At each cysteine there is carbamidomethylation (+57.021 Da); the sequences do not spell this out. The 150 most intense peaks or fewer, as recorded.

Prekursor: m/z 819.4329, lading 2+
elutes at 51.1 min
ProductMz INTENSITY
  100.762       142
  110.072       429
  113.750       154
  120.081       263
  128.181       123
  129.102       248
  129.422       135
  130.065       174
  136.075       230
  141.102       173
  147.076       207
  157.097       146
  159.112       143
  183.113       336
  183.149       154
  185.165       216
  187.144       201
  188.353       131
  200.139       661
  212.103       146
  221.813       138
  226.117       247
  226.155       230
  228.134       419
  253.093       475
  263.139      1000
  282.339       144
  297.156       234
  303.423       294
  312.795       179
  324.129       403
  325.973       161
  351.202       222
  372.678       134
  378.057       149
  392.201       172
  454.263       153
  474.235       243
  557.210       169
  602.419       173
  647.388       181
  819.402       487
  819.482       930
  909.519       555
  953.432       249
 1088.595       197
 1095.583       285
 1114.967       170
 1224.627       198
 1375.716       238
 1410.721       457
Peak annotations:
263.139: y2 +PF
474.235: y4 +PN
909.519: y8
1095.583: y10 +GE
1224.627: y11 +E
1410.721: y13 +SV
228.134: b2 +QV
1375.716: b13
297.156: b3-H2O
200.139: a2
647.388: internal-PKPLPN
120.081: imm F
Proposed sequence: QVSVEGEPKPLPNPF
Assignment confidence: 0.80
Other contenders: none of these (confidence 0.20)
Neutral mass: 1636.851 Da

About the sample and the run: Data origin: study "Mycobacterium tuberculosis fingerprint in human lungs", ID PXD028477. The study's record names Homo sapiens and Mycobacterium tuberculosis H37Rv. Recorded for this sample: material: exhaled breath condensate; extract: total protein, trypsin digest. Protease used: trypsin. The data come from Q Exactive HF-X.